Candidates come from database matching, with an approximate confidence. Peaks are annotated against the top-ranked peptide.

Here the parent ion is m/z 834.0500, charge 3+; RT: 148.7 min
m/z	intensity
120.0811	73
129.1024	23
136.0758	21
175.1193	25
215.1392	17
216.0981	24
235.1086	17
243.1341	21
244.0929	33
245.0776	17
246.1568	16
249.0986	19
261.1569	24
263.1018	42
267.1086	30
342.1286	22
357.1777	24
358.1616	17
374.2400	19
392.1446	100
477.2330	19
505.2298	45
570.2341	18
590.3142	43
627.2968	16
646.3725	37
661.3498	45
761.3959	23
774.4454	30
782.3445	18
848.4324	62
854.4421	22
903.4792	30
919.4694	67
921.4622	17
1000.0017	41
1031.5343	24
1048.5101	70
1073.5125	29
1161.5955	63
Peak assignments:
120.0811 → immonium F
129.1024 → y1-H2O+
136.0758 → immonium Y
261.1569 → y2+
342.1286 → internal PED
357.1777 → internal ELN
374.2400 → y3+
590.3142 → y5+
627.2968 → b6+
661.3498 → y6+
774.4454 → y7+
903.4792 → y8+
1031.5343 → y9+
Top hit: VSPEDVEYFNC[+57.0215]QQELASELNK via the M+1 peak
Estimated confidence: 85%
Calculated monoisotopic mass: 2498.1271 Da
Intensity explained: 30%
Bonds covered: 8 of 20
Taxon: Homo sapiens
Order not shown by the fragments: V1-V6, E7-Q12, S17-E18, N20-K21

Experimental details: Source organism: Homo sapiens. Sample conditions: material: cell line. Proteins were cut into peptides with trypsin. Fragmented by HCD.